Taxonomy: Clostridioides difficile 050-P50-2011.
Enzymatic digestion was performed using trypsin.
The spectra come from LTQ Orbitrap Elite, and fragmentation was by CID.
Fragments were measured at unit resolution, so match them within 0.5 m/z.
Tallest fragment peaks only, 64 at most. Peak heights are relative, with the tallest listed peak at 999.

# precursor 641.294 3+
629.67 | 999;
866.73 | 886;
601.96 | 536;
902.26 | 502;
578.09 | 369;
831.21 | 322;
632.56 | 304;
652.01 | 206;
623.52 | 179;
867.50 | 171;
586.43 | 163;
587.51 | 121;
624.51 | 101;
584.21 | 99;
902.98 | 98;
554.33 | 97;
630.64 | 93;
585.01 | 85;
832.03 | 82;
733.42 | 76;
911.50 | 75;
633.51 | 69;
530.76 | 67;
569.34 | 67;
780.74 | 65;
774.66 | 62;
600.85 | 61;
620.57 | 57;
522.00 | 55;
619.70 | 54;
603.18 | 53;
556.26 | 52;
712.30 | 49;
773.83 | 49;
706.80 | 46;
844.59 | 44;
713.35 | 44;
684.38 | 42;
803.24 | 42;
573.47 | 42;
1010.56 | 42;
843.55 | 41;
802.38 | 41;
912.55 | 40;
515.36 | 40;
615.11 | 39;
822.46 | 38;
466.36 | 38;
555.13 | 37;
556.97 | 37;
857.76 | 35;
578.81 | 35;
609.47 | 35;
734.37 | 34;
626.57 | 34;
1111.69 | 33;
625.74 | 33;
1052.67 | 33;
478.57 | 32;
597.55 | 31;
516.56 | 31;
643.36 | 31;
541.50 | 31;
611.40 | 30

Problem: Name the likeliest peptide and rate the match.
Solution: NETHNHPTEIEPFGGAAT [confident, 99%]

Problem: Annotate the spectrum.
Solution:
554.33  b15 3+ or y16-H2O 3+
578.09  b16 3+ or b5-H2O
601.96  b17 3+
652.01  b11 2+
733.42  b6
734.37  b6 isotope
831.21  b15 2+
866.73  b16 2+
902.26  b17 2+

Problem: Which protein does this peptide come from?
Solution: Phosphoribosylformylglycinamidine synthase (purL, A0AAX3H3P0), residues 331 to 348 (shared; other genes: 2).

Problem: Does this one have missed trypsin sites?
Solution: None present.

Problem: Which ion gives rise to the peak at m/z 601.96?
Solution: At m/z 601.96: b17 3+, corresponding to the first 17 residues (NETHNHPTEIEPFGGAA), charge 3+.

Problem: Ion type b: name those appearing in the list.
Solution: b6, b11, b15, b16 and b17.